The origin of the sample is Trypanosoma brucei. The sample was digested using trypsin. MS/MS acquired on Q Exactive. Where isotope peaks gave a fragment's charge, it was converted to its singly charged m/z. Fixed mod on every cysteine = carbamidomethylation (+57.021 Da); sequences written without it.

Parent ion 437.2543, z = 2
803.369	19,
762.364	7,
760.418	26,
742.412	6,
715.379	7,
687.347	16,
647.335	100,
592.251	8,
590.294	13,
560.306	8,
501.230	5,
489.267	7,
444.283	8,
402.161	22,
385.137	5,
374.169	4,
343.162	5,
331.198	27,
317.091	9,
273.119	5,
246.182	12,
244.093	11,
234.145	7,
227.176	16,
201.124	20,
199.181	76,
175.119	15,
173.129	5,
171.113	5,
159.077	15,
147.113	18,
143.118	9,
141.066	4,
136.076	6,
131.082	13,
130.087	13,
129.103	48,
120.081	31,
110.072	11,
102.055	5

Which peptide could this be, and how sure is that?
LLSANEVK
Conf.: very high
Alternative assignments: none found

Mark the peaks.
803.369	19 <n/a>,
762.364	7 <n/a>,
760.418	26 <y7>,
742.412	6 <y7-H2O>,
715.379	7 <n/a>,
687.347	16 <n/a>,
647.335	100 <y6>,
592.251	8 <n/a>,
590.294	13 <n/a>,
560.306	8 <y5>,
501.230	5 <n/a>,
489.267	7 <y4>,
444.283	8 <n/a>,
402.161	22 <int SANE>,
385.137	5 <n/a>,
374.169	4 <n/a>,
343.162	5 <int NEV>,
331.198	27 <n/a>,
317.091	9 <n/a>,
273.119	5 <int SAN>,
246.182	12 <y2>,
244.093	11 <int NE>,
234.145	7 <n/a>,
227.176	16 <b2>,
201.124	20 <int LS>,
199.181	76 <a2>,
175.119	15 <n/a>,
173.129	5 <int LS-CO>,
171.113	5 <n/a>,
159.077	15 <int SA>,
147.113	18 <y1>,
143.118	9 <n/a>,
141.066	4 <int SA-H2O>,
136.076	6 <n/a>,
131.082	13 <int SA-CO>,
130.087	13 <y1-NH3>,
129.103	48 <y1-H2O>,
120.081	31 <n/a>,
110.072	11 <n/a>,
102.055	5 <imm E>

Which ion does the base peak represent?
The annotation at m/z 647.335 is y6, which stands for the last 6 residues (SANEVK), charge 1+.

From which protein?
C3H1-type domain-containing protein (Tb09.211.1130, Q38E42), residues 112 to 119.